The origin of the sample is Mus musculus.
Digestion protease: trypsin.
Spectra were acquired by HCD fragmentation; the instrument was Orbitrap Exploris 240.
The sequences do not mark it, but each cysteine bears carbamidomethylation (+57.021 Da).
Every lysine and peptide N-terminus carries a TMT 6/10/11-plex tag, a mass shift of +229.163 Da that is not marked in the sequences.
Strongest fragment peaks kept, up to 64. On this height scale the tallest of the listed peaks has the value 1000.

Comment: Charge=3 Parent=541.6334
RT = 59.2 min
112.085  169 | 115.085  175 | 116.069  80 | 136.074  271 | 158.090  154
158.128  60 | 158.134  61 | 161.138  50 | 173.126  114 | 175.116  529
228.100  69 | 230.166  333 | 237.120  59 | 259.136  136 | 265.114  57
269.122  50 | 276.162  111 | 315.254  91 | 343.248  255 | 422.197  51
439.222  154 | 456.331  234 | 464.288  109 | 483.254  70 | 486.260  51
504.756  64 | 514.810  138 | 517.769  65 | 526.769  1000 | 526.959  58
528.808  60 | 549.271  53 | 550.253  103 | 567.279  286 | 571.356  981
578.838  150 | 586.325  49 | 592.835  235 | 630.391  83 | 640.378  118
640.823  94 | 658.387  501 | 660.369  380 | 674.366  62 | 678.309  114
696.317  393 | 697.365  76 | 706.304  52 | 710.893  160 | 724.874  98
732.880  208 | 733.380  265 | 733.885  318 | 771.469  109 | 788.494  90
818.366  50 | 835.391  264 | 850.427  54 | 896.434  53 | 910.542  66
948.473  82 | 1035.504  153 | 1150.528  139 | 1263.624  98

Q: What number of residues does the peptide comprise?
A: It has 11 residues.

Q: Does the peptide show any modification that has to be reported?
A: None.

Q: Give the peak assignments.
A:
175.116 y1
276.162 y2
439.222 y3
567.279 y4
696.317 y5
483.254 y7++
526.769 y8++
640.823 y10++
343.248 b1
456.331 b2
571.356 b3
658.387 b4
771.469 b5
464.288 b6++
528.808 b7++
592.835 b8++
674.366 b9++
158.090 y1-NH3
259.136 y2-NH3
422.197 y3-NH3
549.271 y4-H2O
550.253 y4-NH3
678.309 y5-H2O
835.391 y6-NH3
948.473 y7-NH3
1035.504 y8-NH3
517.769 y8-H2O++
1150.528 y9-NH3
640.378 b4-H2O
910.542 b6-NH3
315.254 a1
630.391 a4
237.120 internal-YT-CO
265.114 internal-YT
486.260 internal-SLRE
112.085 imm. R-NH3
136.074 imm. Y
230.166 intact tag

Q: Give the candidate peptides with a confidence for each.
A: LLDSLREQYTR (0.99)

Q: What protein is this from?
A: SEC14 domain and spectrin repeat-containing protein 1 (Sestd1, Q80UK0), residues 250 to 260.

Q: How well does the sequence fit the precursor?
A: By calculation the m/z is 541.6403, which means an error of -12.7 ppm.